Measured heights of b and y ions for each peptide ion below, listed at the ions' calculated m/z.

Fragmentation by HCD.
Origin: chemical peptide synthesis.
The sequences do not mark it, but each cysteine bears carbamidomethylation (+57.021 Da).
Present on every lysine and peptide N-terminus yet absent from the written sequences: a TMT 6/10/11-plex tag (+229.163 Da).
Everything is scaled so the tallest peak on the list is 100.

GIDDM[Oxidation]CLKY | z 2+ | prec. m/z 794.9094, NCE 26
moz = 287.192; RelativeIntensity = 7; assignment = b1+
moz = 400.276; RelativeIntensity = 15; assignment = b2+
moz = 515.303; RelativeIntensity = 66; assignment = b3+
moz = 539.339; RelativeIntensity = 16; assignment = y2+
moz = 630.330; RelativeIntensity = 65; assignment = b4+
moz = 652.423; RelativeIntensity = 7; assignment = y3+
moz = 704.372; RelativeIntensity = 100; assignment = b8++
moz = 777.365; RelativeIntensity = 6; assignment = b5+
moz = 812.454; RelativeIntensity = 9; assignment = y4+
moz = 937.396; RelativeIntensity = 5; assignment = b6+
moz = 959.489; RelativeIntensity = 40; assignment = y5+
moz = 1050.480; RelativeIntensity = 7; assignment = b7+
moz = 1074.516; RelativeIntensity = 34; assignment = y6+
moz = 1189.543; RelativeIntensity = 12; assignment = y7+
moz = 1302.627; RelativeIntensity = 2; assignment = y8+

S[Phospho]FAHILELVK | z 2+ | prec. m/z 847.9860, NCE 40
moz = 376.276; RelativeIntensity = 100; assignment = y1+
moz = 397.169; RelativeIntensity = 11; assignment = b1+
moz = 475.344; RelativeIntensity = 50; assignment = y2+
moz = 540.853; RelativeIntensity = 4; assignment = y7++
moz = 544.237; RelativeIntensity = 2; assignment = b2+
moz = 554.276; RelativeIntensity = 2; assignment = b7++
moz = 588.428; RelativeIntensity = 48; assignment = y3+
moz = 615.274; RelativeIntensity = 8; assignment = b3+
moz = 717.471; RelativeIntensity = 40; assignment = y4+
moz = 752.333; RelativeIntensity = 6; assignment = b4+
moz = 830.555; RelativeIntensity = 75; assignment = y5+
moz = 865.417; RelativeIntensity = 2; assignment = b5+
moz = 943.639; RelativeIntensity = 30; assignment = y6+
moz = 1080.698; RelativeIntensity = 18; assignment = y7+
moz = 1151.735; RelativeIntensity = 7; assignment = y8+
moz = 1298.803; RelativeIntensity = 3; assignment = y9+

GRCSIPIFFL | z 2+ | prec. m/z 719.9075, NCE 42
moz = 132.102; RelativeIntensity = 5; assignment = y1+
moz = 279.170; RelativeIntensity = 22; assignment = y2+
moz = 402.223; RelativeIntensity = 26; assignment = b5++
moz = 443.293; RelativeIntensity = 4; assignment = b2+
moz = 450.750; RelativeIntensity = 100; assignment = b6++
moz = 507.292; RelativeIntensity = 40; assignment = b7++
moz = 580.826; RelativeIntensity = 11; assignment = b8++
moz = 603.323; RelativeIntensity = 2; assignment = b3+
moz = 636.376; RelativeIntensity = 3; assignment = y5+
moz = 654.360; RelativeIntensity = 2; assignment = b9++
moz = 690.355; RelativeIntensity = 12; assignment = b4+
moz = 803.440; RelativeIntensity = 19; assignment = b5+
moz = 900.492; RelativeIntensity = 7; assignment = b6+
moz = 1013.576; RelativeIntensity = 13; assignment = b7+
moz = 1160.645; RelativeIntensity = 4; assignment = b8+

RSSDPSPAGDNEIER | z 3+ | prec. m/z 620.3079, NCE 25
moz = 175.119; RelativeIntensity = 2; assignment = y1+
moz = 338.185; RelativeIntensity = 100; assignment = b4++
moz = 430.227; RelativeIntensity = 5; assignment = b6++
moz = 500.738; RelativeIntensity = 6; assignment = y9++
moz = 514.272; RelativeIntensity = 2; assignment = b8++
moz = 592.781; RelativeIntensity = 2; assignment = y11++
moz = 600.296; RelativeIntensity = 5; assignment = b10++
moz = 660.331; RelativeIntensity = 3; assignment = y5+
moz = 675.362; RelativeIntensity = 2; assignment = b4+
moz = 721.839; RelativeIntensity = 2; assignment = b12++
moz = 832.380; RelativeIntensity = 2; assignment = y7+
moz = 842.902; RelativeIntensity = 3; assignment = b14++
moz = 859.447; RelativeIntensity = 2; assignment = b6+
moz = 903.417; RelativeIntensity = 1; assignment = y8+
moz = 1000.469; RelativeIntensity = 4; assignment = y9+
moz = 1184.554; RelativeIntensity = 39; assignment = y11+

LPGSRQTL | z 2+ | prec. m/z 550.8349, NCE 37
moz = 132.102; RelativeIntensity = 9; assignment = y1+
moz = 233.150; RelativeIntensity = 9; assignment = y2+
moz = 343.254; RelativeIntensity = 73; assignment = b1+
moz = 370.734; RelativeIntensity = 26; assignment = b5++
moz = 379.711; RelativeIntensity = 5; assignment = y7++
moz = 434.764; RelativeIntensity = 6; assignment = b6++
moz = 485.288; RelativeIntensity = 11; assignment = b7++
moz = 497.328; RelativeIntensity = 7; assignment = b3+
moz = 584.361; RelativeIntensity = 9; assignment = b4+
moz = 661.363; RelativeIntensity = 3; assignment = y6+
moz = 758.416; RelativeIntensity = 100; assignment = y7+

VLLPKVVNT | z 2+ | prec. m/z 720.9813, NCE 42
moz = 329.239; RelativeIntensity = 73; assignment = b1+
moz = 442.323; RelativeIntensity = 100; assignment = b2+
moz = 505.362; RelativeIntensity = 32; assignment = b5++
moz = 554.897; RelativeIntensity = 22; assignment = b6++
moz = 555.407; RelativeIntensity = 81; assignment = b3+
moz = 604.431; RelativeIntensity = 10; assignment = b7++
moz = 652.460; RelativeIntensity = 3; assignment = b4+
moz = 661.452; RelativeIntensity = 7; assignment = b8++
moz = 789.503; RelativeIntensity = 4; assignment = y5+
moz = 886.556; RelativeIntensity = 51; assignment = y6+
moz = 999.640; RelativeIntensity = 8; assignment = y7+
moz = 1009.717; RelativeIntensity = 1; assignment = b5+
moz = 1112.724; RelativeIntensity = 6; assignment = y8+

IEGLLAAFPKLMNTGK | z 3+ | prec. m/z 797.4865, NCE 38
moz = 343.254; RelativeIntensity = 100; assignment = b1+
moz = 376.276; RelativeIntensity = 88; assignment = y1+
moz = 433.297; RelativeIntensity = 46; assignment = y2+
moz = 472.297; RelativeIntensity = 57; assignment = b2+
moz = 529.318; RelativeIntensity = 66; assignment = b3+
moz = 534.345; RelativeIntensity = 33; assignment = y3+
moz = 642.402; RelativeIntensity = 97; assignment = b4+
moz = 648.388; RelativeIntensity = 40; assignment = y4+
moz = 673.915; RelativeIntensity = 84; assignment = y8++
moz = 747.449; RelativeIntensity = 23; assignment = y9++
moz = 749.974; RelativeIntensity = 31; assignment = b10++
moz = 755.486; RelativeIntensity = 84; assignment = b5+
moz = 779.428; RelativeIntensity = 60; assignment = y5+
moz = 782.968; RelativeIntensity = 15; assignment = y10++
moz = 806.516; RelativeIntensity = 16; assignment = b11++
moz = 818.486; RelativeIntensity = 13; assignment = y11++
moz = 826.524; RelativeIntensity = 95; assignment = b6+
moz = 872.036; RelativeIntensity = 9; assignment = b12++
moz = 875.029; RelativeIntensity = 17; assignment = y12++
moz = 892.512; RelativeIntensity = 41; assignment = y6+
moz = 897.561; RelativeIntensity = 89; assignment = b7+
moz = 960.081; RelativeIntensity = 11; assignment = y14++
moz = 1024.603; RelativeIntensity = 14; assignment = y15++
moz = 1044.629; RelativeIntensity = 45; assignment = b8+
moz = 1346.823; RelativeIntensity = 50; assignment = y8+
moz = 1493.891; RelativeIntensity = 11; assignment = y9+

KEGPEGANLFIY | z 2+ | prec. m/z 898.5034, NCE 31
moz = 295.165; RelativeIntensity = 3; assignment = y2+
moz = 528.808; RelativeIntensity = 3; assignment = b6++
moz = 564.327; RelativeIntensity = 10; assignment = b7++
moz = 587.428; RelativeIntensity = 3; assignment = b1+
moz = 621.348; RelativeIntensity = 100; assignment = b8++
moz = 677.890; RelativeIntensity = 96; assignment = b9++
moz = 716.471; RelativeIntensity = 3; assignment = b2+
moz = 751.424; RelativeIntensity = 59; assignment = b10++
moz = 773.492; RelativeIntensity = 1; assignment = b3+
moz = 807.966; RelativeIntensity = 14; assignment = b11++
moz = 999.588; RelativeIntensity = 2; assignment = b5+
moz = 1127.646; RelativeIntensity = 2; assignment = b7+
moz = 1241.689; RelativeIntensity = 4; assignment = b8+
moz = 1354.773; RelativeIntensity = 3; assignment = b9+
moz = 1501.842; RelativeIntensity = 2; assignment = b10+